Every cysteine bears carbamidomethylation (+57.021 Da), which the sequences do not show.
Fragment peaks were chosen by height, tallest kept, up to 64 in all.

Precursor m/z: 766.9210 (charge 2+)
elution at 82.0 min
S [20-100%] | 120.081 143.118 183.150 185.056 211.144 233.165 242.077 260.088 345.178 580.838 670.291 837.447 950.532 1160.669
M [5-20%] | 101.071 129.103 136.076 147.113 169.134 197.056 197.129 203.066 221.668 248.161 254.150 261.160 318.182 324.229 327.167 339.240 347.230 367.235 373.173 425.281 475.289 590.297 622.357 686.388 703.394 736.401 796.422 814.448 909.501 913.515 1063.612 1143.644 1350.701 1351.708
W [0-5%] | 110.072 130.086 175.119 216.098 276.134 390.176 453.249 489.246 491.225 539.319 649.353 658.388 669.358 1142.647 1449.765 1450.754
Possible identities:
  DSGIPLLTNFQVTK: confident, 99%
Mods: none
Elemental formula: C69H113N17O22
Calculated mass: 1531.8246 Da
Share of listed intensity explained: 71%
Bond coverage: 12 of 13
Protein match: Carbamoyl-phosphate synthase [ammonia], mitochondrial (CPS1, P31327)
Location: 1458-1471
Residues the ladder does not order: D1-S2
Labelled peaks: {"101.071": "imm. Q", "120.081": "imm. F", "129.103": "y1-H2O", "130.086": "y1-NH3", "147.113": "y1", "183.150": "int IP-CO", "185.056": "b2-H2O", "203.066": "b2", "211.144": "int IP", "216.098": "int TN", "242.077": "b3-H2O", "248.161": "y2", "260.088": "b3", "276.134": "int FQ", "324.229": "int IPL", "345.178": "a4", "347.230": "y3", "373.173": "b4", "390.176": "int NFQ", "475.289": "y4", "489.246": "int NFQV", "491.225": "int TNFQ", "539.319": "int PLLTN", "580.838": "y10++", "622.357": "y5", "686.388": "int PLLTNF", "736.401": "y6", "837.447": "y7", "950.532": "y8", "1063.612": "y9", "1143.644": "y10-NH3", "1160.669": "y10"}
Likely also present: IFGYPVGIVGNNGVLFSESAKK [z=3] - b2 261.160, b3 318.182, y6 649.353, y7 796.422, y8 909.501, y13 1350.701, y14 1449.765

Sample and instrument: The material is from Homo sapiens. Recorded for this sample: material: liver tissue; method: LC-MS/MS, Q Exactive HF. Fragment ions were generated by HCD.